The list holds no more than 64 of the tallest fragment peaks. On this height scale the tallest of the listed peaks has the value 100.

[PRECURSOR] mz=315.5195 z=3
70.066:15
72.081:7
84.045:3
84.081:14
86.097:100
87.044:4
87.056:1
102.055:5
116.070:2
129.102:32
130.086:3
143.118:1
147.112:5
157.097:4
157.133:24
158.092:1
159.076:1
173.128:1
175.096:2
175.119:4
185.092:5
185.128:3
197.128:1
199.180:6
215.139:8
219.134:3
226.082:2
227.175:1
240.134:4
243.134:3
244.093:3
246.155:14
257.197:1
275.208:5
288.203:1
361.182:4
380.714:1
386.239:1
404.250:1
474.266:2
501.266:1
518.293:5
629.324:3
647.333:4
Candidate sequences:
1) ALLENEKK	secure, 99%
Formula: C41H73N11O14; Mass error: +3.0 ppm; Protein: Moesin (Msn, P26041)
Peak annotations: 147.112 y1+, 275.208 y2+, 404.250 y3+, 518.293 y4+, 647.333 y5+, 380.714 y6++, 185.128 b2+, 129.102 y1-H2O+, 130.086 y1-NH3+, 257.197 y2-H2O+, 386.239 y3-H2O+, 501.266 y4-NH3+, 629.324 y5-H2O+, 157.133 a2+, 199.180 LL-CO internal, 215.139 LE-CO internal, 226.082 EN-H2O internal, 227.175 LL internal, 243.134 LE internal, 244.093 EN internal, 84.045 imm E-H2O, 84.081 imm K-NH3, 86.097 imm L/I, 87.056 imm N, 102.055 imm E

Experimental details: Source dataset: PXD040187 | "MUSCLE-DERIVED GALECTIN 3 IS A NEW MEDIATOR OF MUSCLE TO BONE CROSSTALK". This sample is of Mus musculus origin. Proteolysis: trypsin. Spectra were acquired on Q Exactive.